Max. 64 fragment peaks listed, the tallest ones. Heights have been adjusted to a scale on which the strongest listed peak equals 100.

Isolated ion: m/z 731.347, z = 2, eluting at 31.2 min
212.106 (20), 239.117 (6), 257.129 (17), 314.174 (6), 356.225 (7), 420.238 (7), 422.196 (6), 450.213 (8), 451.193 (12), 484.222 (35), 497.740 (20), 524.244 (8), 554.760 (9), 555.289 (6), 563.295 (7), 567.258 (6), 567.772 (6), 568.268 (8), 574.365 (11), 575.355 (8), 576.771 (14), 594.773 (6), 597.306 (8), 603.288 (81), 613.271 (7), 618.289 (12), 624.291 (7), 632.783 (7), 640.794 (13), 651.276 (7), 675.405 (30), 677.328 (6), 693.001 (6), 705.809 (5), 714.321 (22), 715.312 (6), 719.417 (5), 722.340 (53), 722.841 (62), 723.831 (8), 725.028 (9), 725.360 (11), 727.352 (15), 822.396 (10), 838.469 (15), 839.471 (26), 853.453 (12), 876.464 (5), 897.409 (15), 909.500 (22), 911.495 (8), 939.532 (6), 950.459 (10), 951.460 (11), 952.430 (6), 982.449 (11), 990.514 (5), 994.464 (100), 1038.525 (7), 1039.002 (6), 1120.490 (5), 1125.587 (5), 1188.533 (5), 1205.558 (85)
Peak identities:
* 484.222 = y3+
* 597.306 = y4+
* 897.409 = y7+
* 994.464 = y8+
* 497.740 = y8++
* 554.760 = y9++
* 1205.558 = y10+
* 603.288 = y10++
* 257.129 = b2+
* 822.396 = y6-H2O+
* 1188.533 = y10-NH3+
* 594.773 = y10-NH3++
* 239.117 = b2-H2O+
* 450.213 = b4-H2O+
* 451.193 = b4-NH3+
* 722.340 = precursor-H2O++
* 722.841 = precursor-NH3++
Top candidate: QQPNPGNELC[Propionamide]YK - 0.99
Mods: propionamide on C10 | Bond coverage: 6 of 11 | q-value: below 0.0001 | Source protein: Tubulin--tyrosine ligase-like protein 12 (TTLL12, Q14166) | Measured neutral mass: 1460.679 Da | Order not shown by the fragments: G6-E8, C10-K12

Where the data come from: Sample origin: Homo sapiens. The sample: material: cerebral cortex; clinical group: chronic traumatic encephalopathy; extract: sarkosyl-insoluble fraction. Proteolytic enzyme: trypsin. For these measurements the instrument was timsTOF Pro.